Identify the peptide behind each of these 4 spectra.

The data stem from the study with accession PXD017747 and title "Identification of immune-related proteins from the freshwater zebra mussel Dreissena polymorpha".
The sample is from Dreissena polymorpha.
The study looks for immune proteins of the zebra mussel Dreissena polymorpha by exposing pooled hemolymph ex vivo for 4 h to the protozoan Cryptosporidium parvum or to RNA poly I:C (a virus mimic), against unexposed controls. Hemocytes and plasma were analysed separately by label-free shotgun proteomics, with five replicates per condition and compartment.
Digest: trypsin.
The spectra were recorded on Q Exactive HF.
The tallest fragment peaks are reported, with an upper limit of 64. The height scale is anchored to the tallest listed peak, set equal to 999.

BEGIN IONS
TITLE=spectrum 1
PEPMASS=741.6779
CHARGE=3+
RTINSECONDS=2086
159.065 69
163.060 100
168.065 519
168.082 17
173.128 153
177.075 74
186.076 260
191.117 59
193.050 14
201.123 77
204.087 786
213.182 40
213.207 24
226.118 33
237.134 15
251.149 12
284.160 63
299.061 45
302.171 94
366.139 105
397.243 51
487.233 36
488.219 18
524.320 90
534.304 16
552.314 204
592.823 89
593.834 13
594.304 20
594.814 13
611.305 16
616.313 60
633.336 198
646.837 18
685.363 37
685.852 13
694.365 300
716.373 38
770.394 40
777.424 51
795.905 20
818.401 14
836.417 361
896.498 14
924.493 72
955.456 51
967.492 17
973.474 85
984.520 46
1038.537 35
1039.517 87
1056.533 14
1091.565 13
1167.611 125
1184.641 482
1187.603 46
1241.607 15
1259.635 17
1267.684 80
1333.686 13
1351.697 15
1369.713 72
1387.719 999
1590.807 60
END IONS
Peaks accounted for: y5+ = 633.336, y6+ = 770.394, y8+ = 984.520, b2+ = 201.123, b3+ = 302.171, b5+ = 552.314, b7+ = 777.424, b8+ = 924.493, b9+ = 1038.537, y5-NH3+ = 616.313, y8-NH3+ = 967.492, b3-H2O+ = 284.160, b4-H2O+ = 397.243, b5-H2O+ = 534.304, a2+ = 173.128, a5+ = 524.320, a8+ = 896.498, HexNAc-2H2O oxonium = 168.065, HexNAc-H2O oxonium = 186.076, HexNAc oxonium = 204.087, HexHexNAc oxonium = 366.139, Y0++ = 592.823, Y1++ = 694.365, Y2++ = 795.905, Y0+ = 1184.641, Y1+ = 1387.719, Y2+ = 1590.807, int(PQ) = 226.118, int(IH) = 251.149, int(PQFN) = 487.233
Matches:
  SITIHPQFNK, glycosylated (about 1038 Da of glycan, composition uncertain) | 90%

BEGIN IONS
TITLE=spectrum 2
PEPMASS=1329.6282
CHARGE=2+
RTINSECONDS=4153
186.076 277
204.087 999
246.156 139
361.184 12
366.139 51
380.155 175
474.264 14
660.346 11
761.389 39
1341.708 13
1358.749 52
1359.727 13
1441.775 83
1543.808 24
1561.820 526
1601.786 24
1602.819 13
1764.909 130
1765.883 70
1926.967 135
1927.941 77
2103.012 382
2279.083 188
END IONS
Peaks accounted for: y2+ = 246.156, y3+ = 361.184, y4+ = 474.264, y5+ = 660.346, y6+ = 761.389, HexNAc-H2O oxonium = 186.076, HexNAc oxonium = 204.087, HexHexNAc oxonium = 366.139, Y0+ = 1358.749, Y1+ = 1561.820, Y2+ = 1764.909, Y3+ = 1926.967
Matches:
  TVALNVTWIDAR plus an N-glycan near 1299 Da; its composition is open, taking the precursor as the M+1 isotope peak | 90%

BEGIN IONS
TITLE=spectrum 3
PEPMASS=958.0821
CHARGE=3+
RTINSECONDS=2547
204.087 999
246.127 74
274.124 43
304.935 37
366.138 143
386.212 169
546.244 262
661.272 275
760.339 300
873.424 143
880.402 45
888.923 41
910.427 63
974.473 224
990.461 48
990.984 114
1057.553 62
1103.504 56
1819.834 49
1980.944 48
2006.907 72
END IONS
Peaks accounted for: y4+ = 386.212, y5+ = 546.244, y6+ = 661.272, y7+ = 760.339, y8+ = 873.424, y9+ = 974.473, y10+ = 1103.504, b2+ = 274.124, a2+ = 246.127, HexNAc oxonium = 204.087, HexHexNAc oxonium = 366.138, Y0++ = 888.923, Y1++ = 990.461
Matches:
  C[Carbamidomethyl]LGTKN[Glycan:HexNAc3Hex3]ETIVDC[Carbamidomethyl]GPGR | 90%
Calculated mass: 2871.2260 Da; Protein match: Uncharacterized protein (DPMN_031324, A0A9D4RH80)

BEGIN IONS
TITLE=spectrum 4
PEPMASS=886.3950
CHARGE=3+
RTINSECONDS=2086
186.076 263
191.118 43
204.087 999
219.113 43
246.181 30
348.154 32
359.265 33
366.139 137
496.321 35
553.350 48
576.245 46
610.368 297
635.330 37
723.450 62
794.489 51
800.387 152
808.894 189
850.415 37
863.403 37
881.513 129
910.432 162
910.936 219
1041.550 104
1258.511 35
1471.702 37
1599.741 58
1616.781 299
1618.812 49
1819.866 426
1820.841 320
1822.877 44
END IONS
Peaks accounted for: y2+ = 246.181, y3+ = 359.265, y4+ = 496.321, y5+ = 553.350, y6+ = 610.368, y7+ = 723.450, y8+ = 794.489, y9+ = 881.513, y10+ = 1041.550, y12++ = 635.330, b2+ = 219.113, b3+ = 348.154, b5+ = 576.245, b12+ = 1258.511, a2+ = 191.118, HexNAc-H2O oxonium = 186.076, HexNAc oxonium = 204.087, HexHexNAc oxonium = 366.139, Y0++ = 808.894, Y1++ = 910.432, Y0+ = 1616.781, Y1+ = 1819.866, Y1++ isotope = 910.936
Matches:
  FAENNC[Carbamidomethyl]SAIGGHLVK carrying about 1038 Da of N-glycan of unsettled composition, taking the precursor as the M+2 isotope peak | 90%